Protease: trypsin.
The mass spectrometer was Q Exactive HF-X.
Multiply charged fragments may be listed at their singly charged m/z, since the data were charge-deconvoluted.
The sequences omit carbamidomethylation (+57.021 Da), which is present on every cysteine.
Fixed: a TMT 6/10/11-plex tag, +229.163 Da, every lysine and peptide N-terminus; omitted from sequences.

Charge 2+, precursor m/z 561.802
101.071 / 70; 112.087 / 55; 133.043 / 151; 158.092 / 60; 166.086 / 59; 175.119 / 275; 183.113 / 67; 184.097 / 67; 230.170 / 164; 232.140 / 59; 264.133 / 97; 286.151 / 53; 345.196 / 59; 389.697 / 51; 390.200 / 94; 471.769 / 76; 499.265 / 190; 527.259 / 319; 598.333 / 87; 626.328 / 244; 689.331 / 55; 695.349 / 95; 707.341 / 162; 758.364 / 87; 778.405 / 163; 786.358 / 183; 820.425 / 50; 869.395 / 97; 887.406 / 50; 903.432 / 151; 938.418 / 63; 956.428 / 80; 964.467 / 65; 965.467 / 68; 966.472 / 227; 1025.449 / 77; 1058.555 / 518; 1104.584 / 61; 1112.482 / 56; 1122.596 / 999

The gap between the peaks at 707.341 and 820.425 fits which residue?
With a residue mass of 113.084, leucine or isoleucine (L/I) matches the gap of 113.084.

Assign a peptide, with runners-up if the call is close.
DSTSSLQR (confident)

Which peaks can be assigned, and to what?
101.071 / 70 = Q immonium; 112.087 / 55 = R-NH3 immonium; 133.043 / 151 = ?; 158.092 / 60 = y1-NH3; 166.086 / 59 = ?; 175.119 / 275 = y1; 183.113 / 67 = ?; 184.097 / 67 = ?; 230.170 / 164 = tag ion; 232.140 / 59 = ?; 264.133 / 97 = ?; 286.151 / 53 = y2-NH3; 345.196 / 59 = b1; 389.697 / 51 = ?; 390.200 / 94 = ?; 471.769 / 76 = ?; 499.265 / 190 = ?; 527.259 / 319 = ?; 598.333 / 87 = ?; 626.328 / 244 = ?; 689.331 / 55 = b5-H2O; 695.349 / 95 = ?; 707.341 / 162 = b5; 758.364 / 87 = ?; 778.405 / 163 = y7; 786.358 / 183 = ?; 820.425 / 50 = b6; 869.395 / 97 = ?; 887.406 / 50 = ?; 903.432 / 151 = ?; 938.418 / 63 = ?; 956.428 / 80 = ?; 964.467 / 65 = ?; 965.467 / 68 = ?; 966.472 / 227 = ?; 1025.449 / 77 = ?; 1058.555 / 518 = ?; 1104.584 / 61 = ?; 1112.482 / 56 = ?; 1122.596 / 999 = precursor

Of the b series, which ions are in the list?
b1, b5 and b6.

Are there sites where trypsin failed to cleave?
No, none.

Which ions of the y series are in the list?
y1 and y7.